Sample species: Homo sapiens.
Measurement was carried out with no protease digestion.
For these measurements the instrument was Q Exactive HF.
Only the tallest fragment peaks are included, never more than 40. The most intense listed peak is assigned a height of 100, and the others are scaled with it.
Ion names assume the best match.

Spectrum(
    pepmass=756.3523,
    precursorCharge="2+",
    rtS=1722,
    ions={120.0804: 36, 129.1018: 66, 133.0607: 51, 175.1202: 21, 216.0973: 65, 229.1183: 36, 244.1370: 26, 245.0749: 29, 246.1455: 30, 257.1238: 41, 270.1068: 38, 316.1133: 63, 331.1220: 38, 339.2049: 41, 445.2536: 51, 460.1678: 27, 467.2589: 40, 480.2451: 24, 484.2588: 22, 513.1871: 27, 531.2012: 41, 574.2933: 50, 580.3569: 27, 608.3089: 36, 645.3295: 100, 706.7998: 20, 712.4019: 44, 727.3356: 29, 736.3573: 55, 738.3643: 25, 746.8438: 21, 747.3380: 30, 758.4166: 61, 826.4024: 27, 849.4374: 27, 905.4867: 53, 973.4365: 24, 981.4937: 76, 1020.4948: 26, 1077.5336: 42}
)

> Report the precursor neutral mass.
First m/z − 1.00728, then × 2: 1510.690 Da.

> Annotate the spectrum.
y1 133.0607
y2 246.1455
y6 712.4019
y9 981.4937
b2 216.0973
b3 331.1220
b4 460.1678
b5 531.2012
y2-NH3 229.1183
b5-H2O 513.1871
precursor-H2O++ 747.3380
int PGD 270.1068
int DEA 316.1133
int PIQ 339.2049
int PIQQ 467.2589
int PGDPI 480.2451

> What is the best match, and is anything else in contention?
  SQDEAPGDPIQQLN (99%)

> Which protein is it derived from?
Fermitin family homolog 3 (FERMT3, Q86UX7), residues 390 to 403.